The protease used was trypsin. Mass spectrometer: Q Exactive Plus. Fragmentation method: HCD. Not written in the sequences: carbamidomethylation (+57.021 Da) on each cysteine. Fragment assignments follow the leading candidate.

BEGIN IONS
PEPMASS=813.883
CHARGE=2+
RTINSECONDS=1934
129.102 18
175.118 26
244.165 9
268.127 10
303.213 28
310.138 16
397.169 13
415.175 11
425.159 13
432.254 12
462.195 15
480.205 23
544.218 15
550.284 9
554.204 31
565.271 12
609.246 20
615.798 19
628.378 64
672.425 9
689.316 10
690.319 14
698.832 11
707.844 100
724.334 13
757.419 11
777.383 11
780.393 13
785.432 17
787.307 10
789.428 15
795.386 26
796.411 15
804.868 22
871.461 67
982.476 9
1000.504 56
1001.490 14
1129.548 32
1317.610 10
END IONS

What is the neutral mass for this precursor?
1625.751 Da. Working: subtract the proton mass 1.00728 from the m/z, then multiply by 2.

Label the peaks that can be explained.
707.844 y13 2+, 871.461 y8, 628.378 y5, 1000.504 y9, 1129.548 y10, 303.213 y2, 175.118 y1, 480.205 b5-H2O, 804.868 precursor-H2O 2+, 609.246 b6-H2O, 615.798 y11 2+, 310.138 b3, 397.169 b4, 565.271 y10 2+, 432.254 y3, 757.419 y6, 698.832 y13-H2O 2+, 1317.610 y12, 982.476 y9-H2O

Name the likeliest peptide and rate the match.
[Gln->pyro-Glu]-QTPSTEEGGEPVEKR
Reliability: 99%

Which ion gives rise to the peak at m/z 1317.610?
Identity of m/z 1317.610: y12 - the last 12 residues (STEEGGEPVEKR), charge 1+.

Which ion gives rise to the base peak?
That's y13 2+ at m/z 707.844, in other words the last 13 residues (PSTEEGGEPVEKR), charge 2+.